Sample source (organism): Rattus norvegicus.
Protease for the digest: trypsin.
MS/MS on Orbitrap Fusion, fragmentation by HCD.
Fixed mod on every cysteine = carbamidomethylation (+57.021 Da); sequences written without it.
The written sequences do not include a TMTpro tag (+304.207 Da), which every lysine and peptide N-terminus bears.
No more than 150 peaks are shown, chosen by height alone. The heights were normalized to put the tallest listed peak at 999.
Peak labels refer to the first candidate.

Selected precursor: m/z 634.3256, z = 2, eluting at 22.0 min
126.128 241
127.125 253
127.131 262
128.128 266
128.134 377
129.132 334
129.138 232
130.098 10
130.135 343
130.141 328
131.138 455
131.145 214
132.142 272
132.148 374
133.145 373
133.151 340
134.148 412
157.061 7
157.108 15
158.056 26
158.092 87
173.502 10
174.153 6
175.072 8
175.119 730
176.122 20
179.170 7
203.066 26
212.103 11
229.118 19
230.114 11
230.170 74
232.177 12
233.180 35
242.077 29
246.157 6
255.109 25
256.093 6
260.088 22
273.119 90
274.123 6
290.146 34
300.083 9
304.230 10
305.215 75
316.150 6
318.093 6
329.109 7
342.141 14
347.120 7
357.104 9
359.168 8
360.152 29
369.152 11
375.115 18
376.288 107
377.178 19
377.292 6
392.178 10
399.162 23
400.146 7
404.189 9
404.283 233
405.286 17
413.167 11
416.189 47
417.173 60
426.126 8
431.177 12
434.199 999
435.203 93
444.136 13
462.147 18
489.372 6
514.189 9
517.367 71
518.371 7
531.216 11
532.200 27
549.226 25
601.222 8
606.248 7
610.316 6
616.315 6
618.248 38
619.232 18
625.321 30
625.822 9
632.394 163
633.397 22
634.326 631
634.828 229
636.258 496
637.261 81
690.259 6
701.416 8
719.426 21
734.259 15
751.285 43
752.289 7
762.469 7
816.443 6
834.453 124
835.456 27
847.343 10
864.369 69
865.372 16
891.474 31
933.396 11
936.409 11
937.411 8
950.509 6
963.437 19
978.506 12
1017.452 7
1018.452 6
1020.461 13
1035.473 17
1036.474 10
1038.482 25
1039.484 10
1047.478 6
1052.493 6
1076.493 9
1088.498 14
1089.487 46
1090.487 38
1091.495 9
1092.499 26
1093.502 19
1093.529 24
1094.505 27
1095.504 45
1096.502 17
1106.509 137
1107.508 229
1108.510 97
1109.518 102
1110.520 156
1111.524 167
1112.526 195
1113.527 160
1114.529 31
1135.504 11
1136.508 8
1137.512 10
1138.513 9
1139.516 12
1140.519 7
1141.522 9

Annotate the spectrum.
126.128: reporter ion; 127.125: reporter ion; 127.131: reporter ion; 128.128: reporter ion; 128.134: reporter ion; 129.132: reporter ion; 129.138: reporter ion; 130.135: reporter ion; 130.141: reporter ion; 131.138: reporter ion; 131.145: reporter ion; 132.142: reporter ion; 132.148: reporter ion; 133.145: reporter ion; 133.151: reporter ion; 134.148: reporter ion; 157.108: y1-H2O; 158.092: y1-NH3; 175.072: internal DS-CO; 175.119: y1; 176.122: y1 13C; 203.066: internal DS; 229.118: internal LD; 242.077: internal SDG-H2O; 260.088: internal SDG; 273.119: y2-NH3; 274.123: y2-NH3 13C; 290.146: y2; 300.083: internal DSD-H2O; 305.215: whole tag; 316.150: internal LDS; 318.093: internal DSD; 347.120: internal SDGS; 359.168: y3-H2O; 360.152: y3-NH3; 375.115: internal DSDG; 376.288: a1; 377.178: y3; 377.292: a1 13C; 404.283: b1; 405.286: b1 13C; 416.189: y4-H2O; 417.173: y4-NH3; 431.177: internal LDSD; 434.199: y4; 435.203: y4 13C; 489.372: a2; 517.367: b2; 518.371: b2 13C; 531.216: y5-H2O; 532.200: y5-NH3; 549.226: y5; 618.248: y6-H2O; 619.232: y6-NH3; 625.321: parent-H2O²⁺; 625.822: parent-H2O²⁺ 13C; 632.394: b3; 633.397: b3 13C; 634.326: parent²⁺; 634.828: parent²⁺ 13C; 636.258: y6; 637.261: y6 13C; 701.416: b4-H2O; 719.426: b4; 734.259: y7-NH3; 751.285: y7; 752.289: y7 13C; 816.443: b5-H2O; 834.453: b5; 835.456: b5 13C; 847.343: y8-NH3; 864.369: y8; 865.372: y8 13C; 891.474: b6; 950.509: a7; 978.506: b7; 1093.529: b8

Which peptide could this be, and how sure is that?
VLDSDGSDR, almost certain

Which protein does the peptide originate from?
BAR/IMD domain-containing adapter protein 2 (Baiap2, Q6GMN2), residues 435 to 443.